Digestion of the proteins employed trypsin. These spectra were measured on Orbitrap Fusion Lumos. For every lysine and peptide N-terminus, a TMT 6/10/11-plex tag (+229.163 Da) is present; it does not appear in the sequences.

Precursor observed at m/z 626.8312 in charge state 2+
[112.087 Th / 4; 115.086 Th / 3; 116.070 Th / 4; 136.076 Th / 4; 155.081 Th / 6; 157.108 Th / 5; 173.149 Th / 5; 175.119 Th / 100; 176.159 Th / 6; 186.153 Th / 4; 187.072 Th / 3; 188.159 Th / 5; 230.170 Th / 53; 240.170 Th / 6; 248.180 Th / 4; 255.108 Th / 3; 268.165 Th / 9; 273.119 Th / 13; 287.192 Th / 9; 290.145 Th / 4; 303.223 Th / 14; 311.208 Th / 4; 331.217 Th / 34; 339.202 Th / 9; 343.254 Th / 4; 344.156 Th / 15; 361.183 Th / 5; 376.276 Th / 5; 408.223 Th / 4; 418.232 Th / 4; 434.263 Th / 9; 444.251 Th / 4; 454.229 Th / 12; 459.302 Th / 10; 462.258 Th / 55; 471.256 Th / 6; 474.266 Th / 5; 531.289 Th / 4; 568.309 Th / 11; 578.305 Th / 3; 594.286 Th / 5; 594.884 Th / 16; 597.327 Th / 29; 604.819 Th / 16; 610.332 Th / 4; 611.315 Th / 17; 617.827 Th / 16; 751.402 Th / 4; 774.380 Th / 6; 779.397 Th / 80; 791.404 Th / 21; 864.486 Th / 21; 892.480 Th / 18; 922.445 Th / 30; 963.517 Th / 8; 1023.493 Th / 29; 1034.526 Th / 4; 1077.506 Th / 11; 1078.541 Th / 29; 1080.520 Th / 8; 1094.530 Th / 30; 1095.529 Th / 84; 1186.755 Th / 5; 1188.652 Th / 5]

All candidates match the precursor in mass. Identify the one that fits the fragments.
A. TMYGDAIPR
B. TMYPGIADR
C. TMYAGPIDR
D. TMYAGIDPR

Choose B, TMYPGIADR. Matches among the b and y ions: 6 for A, 13 for B, 8 for C and 6 for D.

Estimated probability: 99%
Identified fragments: [(175.119, "y1"), (290.145, "y2"), (361.183, "y3"), (474.266, "y4"), (531.289, "y5"), (791.404, "y7"), (922.445, "y8"), (331.217, "b1"), (462.258, "b2"), (779.397, "b5"), (892.480, "b6"), (963.517, "b7"), (1078.541, "b8"), (157.108, "y1-H2O"), (273.119, "y2-NH3"), (344.156, "y3-NH3"), (610.332, "y6-H2O"), (611.315, "y6-NH3"), (774.380, "y7-NH3"), (444.251, "b2-H2O"), (303.223, "a1"), (434.263, "a2"), (597.327, "a3"), (751.402, "a5"), (864.486, "a6"), (617.827, "parent-H2O 2+"), (155.081, "int(PG)"), (187.072, "int(AD)"), (268.165, "int(PGI)"), (339.202, "int(PGIA)"), (454.229, "int(PGIAD)"), (112.087, "imm R-NH3"), (136.076, "imm Y"), (230.170, "tag ion")]